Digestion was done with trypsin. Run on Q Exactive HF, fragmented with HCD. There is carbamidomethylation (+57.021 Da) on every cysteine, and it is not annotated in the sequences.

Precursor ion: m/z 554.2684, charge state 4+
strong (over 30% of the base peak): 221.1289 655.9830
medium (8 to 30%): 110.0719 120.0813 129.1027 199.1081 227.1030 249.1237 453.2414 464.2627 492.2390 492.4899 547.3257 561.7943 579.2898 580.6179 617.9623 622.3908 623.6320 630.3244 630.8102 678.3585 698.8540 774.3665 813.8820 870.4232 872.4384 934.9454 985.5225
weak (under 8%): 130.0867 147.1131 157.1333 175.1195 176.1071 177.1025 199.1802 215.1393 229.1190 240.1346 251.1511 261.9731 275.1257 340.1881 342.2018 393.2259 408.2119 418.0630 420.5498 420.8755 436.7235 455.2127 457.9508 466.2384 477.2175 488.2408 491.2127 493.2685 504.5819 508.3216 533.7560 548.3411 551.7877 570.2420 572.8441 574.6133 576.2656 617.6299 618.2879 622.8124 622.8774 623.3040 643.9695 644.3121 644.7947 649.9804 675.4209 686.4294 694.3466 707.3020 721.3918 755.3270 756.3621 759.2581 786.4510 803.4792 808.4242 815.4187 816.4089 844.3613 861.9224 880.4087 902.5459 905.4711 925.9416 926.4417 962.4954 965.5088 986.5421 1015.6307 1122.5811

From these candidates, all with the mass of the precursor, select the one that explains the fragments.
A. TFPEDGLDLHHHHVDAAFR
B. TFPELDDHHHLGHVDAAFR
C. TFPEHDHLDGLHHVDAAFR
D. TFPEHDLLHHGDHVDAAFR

Option: B; peptide: TFPELDDHHHLGHVDAAFR. b and y ions that find a matching peak: 13 for A, 26 for B, 15 for C and 13 for D.

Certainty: 99%
Peak identities: a2 221.1289 | y17+++ 655.9830 | y5 579.2898 | int(PE) 227.1030 | imm F 120.0813 | y8 872.4384 | int(PE-CO) 199.1081 | imm H 110.0719 | y15++ 870.4232 | y4 464.2627 | y17++++ 13C 492.4899 | y17++++ 492.2390 | y6 678.3585 | y10++ 561.7943 | b2 249.1237 | y15+++ 580.6179 | y11++ 630.3244 | y12++ 698.8540 | y14++ 813.8820 | y9 985.5225 | y16++ 934.9454 | y16+++ 623.6320 | y12+++ 466.2384 | int(PELDD) 570.2420 | y10 1122.5811 | int(PELDDH) 707.3020 | y1 175.1195 | int(LD) 229.1190 | int(HH) 275.1257 | y7++ 408.2119 | y8++ 436.7235 | y13++ 756.3621 | int(PELD) 455.2127 | y16-H2O++ 13C 926.4417 | y9++ 493.2685 | y11+++ 420.5498 | y7 815.4187 | int(PEL) 340.1881 | y16-H2O++ 925.9416 | int(HL) 251.1511 | y13+++ 504.5819 | y3 393.2259